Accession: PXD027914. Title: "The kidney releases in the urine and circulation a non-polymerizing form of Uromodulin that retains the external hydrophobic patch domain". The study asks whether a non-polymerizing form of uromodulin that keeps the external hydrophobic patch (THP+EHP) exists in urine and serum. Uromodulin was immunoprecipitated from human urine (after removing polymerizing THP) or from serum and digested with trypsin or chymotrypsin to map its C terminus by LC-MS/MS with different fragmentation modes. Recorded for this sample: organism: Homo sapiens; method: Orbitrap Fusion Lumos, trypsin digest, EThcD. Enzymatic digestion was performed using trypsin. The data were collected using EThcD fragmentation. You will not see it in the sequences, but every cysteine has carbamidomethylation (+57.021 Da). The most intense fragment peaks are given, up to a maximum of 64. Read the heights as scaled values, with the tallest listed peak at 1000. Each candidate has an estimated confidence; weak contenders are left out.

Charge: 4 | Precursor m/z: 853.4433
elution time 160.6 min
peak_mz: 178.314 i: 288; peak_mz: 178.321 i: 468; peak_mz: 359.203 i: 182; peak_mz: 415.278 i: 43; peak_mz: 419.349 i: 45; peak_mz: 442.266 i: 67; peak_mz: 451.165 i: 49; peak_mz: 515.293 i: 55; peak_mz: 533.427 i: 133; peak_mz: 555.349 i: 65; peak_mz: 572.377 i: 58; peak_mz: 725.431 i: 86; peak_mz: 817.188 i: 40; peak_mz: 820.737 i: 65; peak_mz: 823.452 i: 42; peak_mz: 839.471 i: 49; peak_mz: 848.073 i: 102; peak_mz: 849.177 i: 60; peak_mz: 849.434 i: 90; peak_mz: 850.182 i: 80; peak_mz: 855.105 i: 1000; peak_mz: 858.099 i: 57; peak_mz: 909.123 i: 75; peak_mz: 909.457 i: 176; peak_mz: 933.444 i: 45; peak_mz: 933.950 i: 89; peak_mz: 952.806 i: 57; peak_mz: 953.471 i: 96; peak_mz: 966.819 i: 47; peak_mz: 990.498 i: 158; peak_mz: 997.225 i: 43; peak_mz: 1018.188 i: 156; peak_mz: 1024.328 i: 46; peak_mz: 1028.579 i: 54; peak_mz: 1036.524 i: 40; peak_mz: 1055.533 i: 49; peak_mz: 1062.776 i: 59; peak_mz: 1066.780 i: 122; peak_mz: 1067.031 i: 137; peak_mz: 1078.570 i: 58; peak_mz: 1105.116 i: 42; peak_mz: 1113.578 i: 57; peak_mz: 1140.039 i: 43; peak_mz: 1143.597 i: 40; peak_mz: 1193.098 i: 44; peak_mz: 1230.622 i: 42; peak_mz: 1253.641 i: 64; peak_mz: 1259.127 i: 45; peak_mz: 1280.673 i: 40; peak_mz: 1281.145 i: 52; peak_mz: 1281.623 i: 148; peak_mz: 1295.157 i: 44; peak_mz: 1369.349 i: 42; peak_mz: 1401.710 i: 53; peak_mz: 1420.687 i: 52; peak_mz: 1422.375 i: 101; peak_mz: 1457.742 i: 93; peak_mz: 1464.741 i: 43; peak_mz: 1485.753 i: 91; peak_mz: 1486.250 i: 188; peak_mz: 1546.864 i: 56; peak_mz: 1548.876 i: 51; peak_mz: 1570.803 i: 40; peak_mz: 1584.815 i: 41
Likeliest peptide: GVVSVIMPVEDMPHDANGTPVDVVLNPLGVPSR
ID confidence: 0.90
Could also be: none found
PTMs: none
Calculated mass: 3409.7374 Da
Precursor mass error: +2.0 ppm
Backbone bonds with an ion: 12 of 32
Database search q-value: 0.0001
Residues whose order the peaks leave open: G1-S4, P8-E10, M12-G18, T19-L25, P27-L28, P31-R33
Peak identities: y3+ (359.203), b5+ (442.266), y5+ (515.293), b6+ (555.349), c6+ (572.377), y7+ (725.431), z8+ (823.452), y8+ (839.471), parent-NH3++++ (849.177), parent-NH3++++ isotope (849.434), y26+++ (909.123), y26+++ isotope (909.457), c18++ (933.444), c18++ isotope (933.950), y27+++ (952.806), y28+++ (990.498), z29+++ (1018.188), c10+ (1028.579), c11+ (1143.597), c25++ (1295.157), z27++ (1420.687), c29++ (1485.753), c29++ isotope (1486.250), z15+ (1546.864)